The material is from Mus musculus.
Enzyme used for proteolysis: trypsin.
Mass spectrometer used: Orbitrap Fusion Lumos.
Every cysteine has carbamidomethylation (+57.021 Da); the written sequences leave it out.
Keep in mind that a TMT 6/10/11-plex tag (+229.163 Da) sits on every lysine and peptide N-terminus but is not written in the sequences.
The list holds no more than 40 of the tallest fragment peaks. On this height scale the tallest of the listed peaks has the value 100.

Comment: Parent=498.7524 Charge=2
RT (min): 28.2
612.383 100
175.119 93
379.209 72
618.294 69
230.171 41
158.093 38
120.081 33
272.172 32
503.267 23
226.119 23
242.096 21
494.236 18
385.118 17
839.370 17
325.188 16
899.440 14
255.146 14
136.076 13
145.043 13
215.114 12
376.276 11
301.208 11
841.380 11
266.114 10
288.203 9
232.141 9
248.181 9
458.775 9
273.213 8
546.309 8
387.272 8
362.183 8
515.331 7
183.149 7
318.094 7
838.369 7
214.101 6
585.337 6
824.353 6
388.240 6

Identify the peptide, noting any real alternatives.
  ASDDFGR (0.99)

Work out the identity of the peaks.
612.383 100 ?
175.119 93 y1
379.209 72 y3
618.294 69 b4
230.171 41 whole tag
158.093 38 y1-NH3
120.081 33 imm F
272.172 32 ?
503.267 23 b3
226.119 23 ?
242.096 21 ?
494.236 18 y4
385.118 17 ?
839.370 17 ?
325.188 16 ?
899.440 14 ?
255.146 14 ?
136.076 13 ?
145.043 13 ?
215.114 12 y2-NH3
376.276 11 ?
301.208 11 b1
841.380 11 ?
266.114 10 ?
288.203 9 ?
232.141 9 y2
248.181 9 ?
458.775 9 ?
273.213 8 a1
546.309 8 ?
387.272 8 ?
362.183 8 y3-NH3
515.331 7 ?
183.149 7 ?
318.094 7 int SDD
838.369 7 ?
214.101 6 ?
585.337 6 ?
824.353 6 ?
388.240 6 b2

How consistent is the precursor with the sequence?
Theoretical m/z 498.7510; mass error +2.7 ppm.

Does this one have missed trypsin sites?
Missed sites: 0.

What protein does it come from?
Spectrin alpha chain, non-erythrocytic 1 (Sptan1, P16546), residues 279 to 285.

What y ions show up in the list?
y1, y2, y3 and y4.